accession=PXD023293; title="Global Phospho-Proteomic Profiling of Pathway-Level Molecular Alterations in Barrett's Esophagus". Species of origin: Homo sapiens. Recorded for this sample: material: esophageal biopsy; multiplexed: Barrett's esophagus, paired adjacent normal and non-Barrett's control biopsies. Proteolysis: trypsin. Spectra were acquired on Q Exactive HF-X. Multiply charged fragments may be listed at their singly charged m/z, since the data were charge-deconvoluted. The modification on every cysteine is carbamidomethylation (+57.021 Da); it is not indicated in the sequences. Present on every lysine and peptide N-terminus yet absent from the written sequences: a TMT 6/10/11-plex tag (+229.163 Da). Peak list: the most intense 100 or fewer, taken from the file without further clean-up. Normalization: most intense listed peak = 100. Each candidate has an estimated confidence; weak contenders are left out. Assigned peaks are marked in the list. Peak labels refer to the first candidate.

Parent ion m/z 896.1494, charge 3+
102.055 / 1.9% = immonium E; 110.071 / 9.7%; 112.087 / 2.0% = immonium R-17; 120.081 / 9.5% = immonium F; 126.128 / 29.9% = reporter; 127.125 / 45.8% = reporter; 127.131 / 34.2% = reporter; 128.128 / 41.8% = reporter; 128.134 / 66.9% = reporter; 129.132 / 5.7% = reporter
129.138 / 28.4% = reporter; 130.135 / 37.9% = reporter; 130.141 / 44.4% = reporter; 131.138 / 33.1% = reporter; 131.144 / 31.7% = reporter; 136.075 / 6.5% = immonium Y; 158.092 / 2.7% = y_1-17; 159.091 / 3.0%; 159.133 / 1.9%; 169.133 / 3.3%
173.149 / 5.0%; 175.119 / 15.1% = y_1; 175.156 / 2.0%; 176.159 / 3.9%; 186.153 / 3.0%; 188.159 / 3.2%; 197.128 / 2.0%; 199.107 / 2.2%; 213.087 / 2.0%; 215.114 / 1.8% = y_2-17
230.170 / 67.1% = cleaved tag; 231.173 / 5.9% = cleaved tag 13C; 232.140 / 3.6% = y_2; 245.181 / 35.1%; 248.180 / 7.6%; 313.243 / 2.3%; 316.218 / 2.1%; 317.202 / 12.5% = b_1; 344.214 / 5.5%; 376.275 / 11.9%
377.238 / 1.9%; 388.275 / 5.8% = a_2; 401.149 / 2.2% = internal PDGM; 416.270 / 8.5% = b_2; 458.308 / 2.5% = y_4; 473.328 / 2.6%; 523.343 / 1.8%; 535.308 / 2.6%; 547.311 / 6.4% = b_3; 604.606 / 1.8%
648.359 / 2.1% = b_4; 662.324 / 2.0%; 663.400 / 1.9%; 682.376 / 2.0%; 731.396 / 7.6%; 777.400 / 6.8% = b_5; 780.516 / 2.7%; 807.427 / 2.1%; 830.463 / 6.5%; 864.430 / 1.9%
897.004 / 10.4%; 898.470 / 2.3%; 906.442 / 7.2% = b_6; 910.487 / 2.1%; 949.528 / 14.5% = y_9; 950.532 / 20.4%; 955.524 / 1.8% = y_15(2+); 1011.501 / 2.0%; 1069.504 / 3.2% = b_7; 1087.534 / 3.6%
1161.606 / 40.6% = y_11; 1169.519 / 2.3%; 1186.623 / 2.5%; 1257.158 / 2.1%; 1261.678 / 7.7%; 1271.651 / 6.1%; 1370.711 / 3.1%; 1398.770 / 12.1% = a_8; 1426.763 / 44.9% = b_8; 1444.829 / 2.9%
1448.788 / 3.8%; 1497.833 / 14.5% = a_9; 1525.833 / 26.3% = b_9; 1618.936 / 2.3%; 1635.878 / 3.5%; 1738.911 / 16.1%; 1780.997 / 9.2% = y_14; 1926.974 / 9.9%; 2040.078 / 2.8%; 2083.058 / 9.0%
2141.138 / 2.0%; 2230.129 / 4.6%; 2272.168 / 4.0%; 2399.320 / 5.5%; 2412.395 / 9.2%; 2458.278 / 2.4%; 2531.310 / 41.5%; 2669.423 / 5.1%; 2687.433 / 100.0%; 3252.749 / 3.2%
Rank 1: SVMTEEYKVPDGMVGFIIGR
Estimated confidence: high, 99%
Molecular formula: C115[13C]8H198N26[15N]2O34S2
Observed mass: 2685.426 Da
Order taken from the database: P10-D11, G12-F16